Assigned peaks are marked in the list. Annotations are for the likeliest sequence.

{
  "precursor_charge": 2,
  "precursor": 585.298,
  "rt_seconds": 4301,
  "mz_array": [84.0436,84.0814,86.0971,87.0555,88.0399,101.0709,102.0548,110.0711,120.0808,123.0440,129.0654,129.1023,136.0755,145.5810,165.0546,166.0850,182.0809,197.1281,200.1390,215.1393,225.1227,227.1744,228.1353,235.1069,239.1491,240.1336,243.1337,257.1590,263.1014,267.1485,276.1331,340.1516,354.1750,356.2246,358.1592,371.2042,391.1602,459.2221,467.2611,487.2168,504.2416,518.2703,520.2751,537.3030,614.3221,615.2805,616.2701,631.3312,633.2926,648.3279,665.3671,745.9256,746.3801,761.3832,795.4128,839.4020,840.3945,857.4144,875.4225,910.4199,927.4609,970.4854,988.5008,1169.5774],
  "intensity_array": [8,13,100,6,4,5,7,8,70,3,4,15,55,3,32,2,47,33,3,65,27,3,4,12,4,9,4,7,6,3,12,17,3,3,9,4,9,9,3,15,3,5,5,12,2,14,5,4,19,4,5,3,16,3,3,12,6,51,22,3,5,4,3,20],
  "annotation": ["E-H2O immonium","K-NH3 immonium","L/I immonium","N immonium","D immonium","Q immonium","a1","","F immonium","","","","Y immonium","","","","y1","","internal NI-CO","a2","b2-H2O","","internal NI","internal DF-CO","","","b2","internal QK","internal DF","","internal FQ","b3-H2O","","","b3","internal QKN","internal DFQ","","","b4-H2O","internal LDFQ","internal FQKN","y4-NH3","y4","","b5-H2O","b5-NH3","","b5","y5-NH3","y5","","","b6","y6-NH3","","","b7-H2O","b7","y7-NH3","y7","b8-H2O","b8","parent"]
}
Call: ELDFQKNIY [99%]
Intensity explained: 80%
Species: Homo sapiens
Precursor neutral mass: 1168.581 Da

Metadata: Taxonomy: Homo sapiens. Sample conditions: extract: MHC class I immunoprecipitated peptides. No protease was added before measurement. MS instrument: orbitrap.